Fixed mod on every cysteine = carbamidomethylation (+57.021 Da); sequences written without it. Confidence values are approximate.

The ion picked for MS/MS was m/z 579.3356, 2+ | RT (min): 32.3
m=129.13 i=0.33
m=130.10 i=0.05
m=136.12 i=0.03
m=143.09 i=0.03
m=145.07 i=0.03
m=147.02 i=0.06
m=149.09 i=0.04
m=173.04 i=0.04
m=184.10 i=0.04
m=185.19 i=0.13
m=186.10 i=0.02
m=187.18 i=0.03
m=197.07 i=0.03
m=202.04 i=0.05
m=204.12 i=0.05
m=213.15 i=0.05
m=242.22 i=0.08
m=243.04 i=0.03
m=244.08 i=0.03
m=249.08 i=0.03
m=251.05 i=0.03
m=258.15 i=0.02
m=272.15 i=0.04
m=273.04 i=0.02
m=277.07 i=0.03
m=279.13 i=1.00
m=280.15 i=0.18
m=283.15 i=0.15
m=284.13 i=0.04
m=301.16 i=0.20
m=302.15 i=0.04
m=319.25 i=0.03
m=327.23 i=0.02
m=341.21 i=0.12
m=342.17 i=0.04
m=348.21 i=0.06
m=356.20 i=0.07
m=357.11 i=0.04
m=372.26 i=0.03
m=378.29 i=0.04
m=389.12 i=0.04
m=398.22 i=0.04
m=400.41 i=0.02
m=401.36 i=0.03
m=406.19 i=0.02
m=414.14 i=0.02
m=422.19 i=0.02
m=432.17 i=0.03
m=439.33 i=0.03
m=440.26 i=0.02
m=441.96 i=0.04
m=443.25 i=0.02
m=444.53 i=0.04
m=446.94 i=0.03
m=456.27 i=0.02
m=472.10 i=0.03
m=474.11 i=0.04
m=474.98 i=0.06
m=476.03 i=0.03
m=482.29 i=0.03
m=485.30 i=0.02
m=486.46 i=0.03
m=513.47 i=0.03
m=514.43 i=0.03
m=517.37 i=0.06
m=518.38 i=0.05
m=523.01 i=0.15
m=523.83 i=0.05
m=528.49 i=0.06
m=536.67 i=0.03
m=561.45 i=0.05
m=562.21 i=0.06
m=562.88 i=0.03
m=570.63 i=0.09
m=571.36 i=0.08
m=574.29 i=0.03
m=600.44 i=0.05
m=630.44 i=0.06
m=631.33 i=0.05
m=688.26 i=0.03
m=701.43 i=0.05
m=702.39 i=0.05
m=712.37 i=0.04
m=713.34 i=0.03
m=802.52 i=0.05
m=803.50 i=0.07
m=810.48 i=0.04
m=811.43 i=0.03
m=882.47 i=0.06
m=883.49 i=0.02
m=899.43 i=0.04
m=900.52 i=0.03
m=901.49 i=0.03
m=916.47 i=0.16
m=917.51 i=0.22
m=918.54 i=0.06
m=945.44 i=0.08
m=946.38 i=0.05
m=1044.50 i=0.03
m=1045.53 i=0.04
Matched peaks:
mz,ion
129.13,y1-H2O
301.16,y3-NH3
916.47,y10
523.01,y11++
570.63,p-H2O++
242.22,b2
356.20,b3
517.37,y6
528.49,b5
147.02,y1
630.44,y7
701.43,y8
204.12,y2
802.52,y9
389.12,y4
439.33,b4-H2O
Call: IKNTALGAANGK (0.99)
Modified residues: none | Elemental formula: C49H88N16O16 | Monoisotopic mass: 1156.6564 Da | Cleavages seen: 9 of 11 | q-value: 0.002 | Precursor neutral mass: 1156.657 Da | Order not shown by the fragments: G7-A8, A9-N10

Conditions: Proteolysis was carried out with trypsin. Fragmentation by HCD; spectra measured on Orbitrap Fusion. Fragment tolerance: 0.5 m/z.